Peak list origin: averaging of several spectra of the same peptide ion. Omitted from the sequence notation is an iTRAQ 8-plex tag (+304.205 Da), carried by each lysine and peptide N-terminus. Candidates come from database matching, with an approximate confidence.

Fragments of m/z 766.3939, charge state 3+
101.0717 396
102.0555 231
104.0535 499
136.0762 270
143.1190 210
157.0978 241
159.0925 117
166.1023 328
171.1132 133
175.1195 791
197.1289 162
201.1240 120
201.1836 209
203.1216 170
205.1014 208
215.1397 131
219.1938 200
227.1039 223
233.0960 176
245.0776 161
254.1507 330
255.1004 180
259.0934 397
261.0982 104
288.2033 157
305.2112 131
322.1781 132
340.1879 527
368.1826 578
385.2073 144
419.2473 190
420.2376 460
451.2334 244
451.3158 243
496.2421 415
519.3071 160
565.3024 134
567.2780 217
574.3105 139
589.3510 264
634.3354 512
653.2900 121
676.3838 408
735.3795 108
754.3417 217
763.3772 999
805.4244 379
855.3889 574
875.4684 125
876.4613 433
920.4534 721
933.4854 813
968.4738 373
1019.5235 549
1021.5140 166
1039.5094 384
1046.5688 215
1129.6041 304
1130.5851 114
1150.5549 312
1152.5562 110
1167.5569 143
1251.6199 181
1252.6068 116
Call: DVDELGLTMVDESGLMLR (prob. 0.99)
Mods: only the fixed ones; Formula: C90[13C]7H165N24[15N]O34S2; Backbone bonds with an ion: 16 of 17
Ion assignments:
b4 763.3772
b6 933.4854
y1 175.1195
y8 920.4534
y9 1019.5235
b3 634.3354
immonium M 104.0535
b1 420.2376
b5 876.4613
y6 676.3838
y7 805.4244
y10 1150.5549
b8-H2O 1129.6041
y5 589.3510
immonium E 102.0555
y10-NH3 2+ 567.2780
b7 1046.5688
LG-CO internal 143.1190
TM-CO internal 205.1014
y3 419.2473
y11 1251.6199
TM internal 233.0960
LT-H2O internal 197.1289
DE internal 245.0776
b2 519.3071
y2 288.2033
LG internal 171.1132
LT internal 215.1397
tag ion 305.2112
y11 isotope 1252.6068
a4 735.3795

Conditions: The sample was sourced from Escherichia coli. Fragmentation technique: HCD.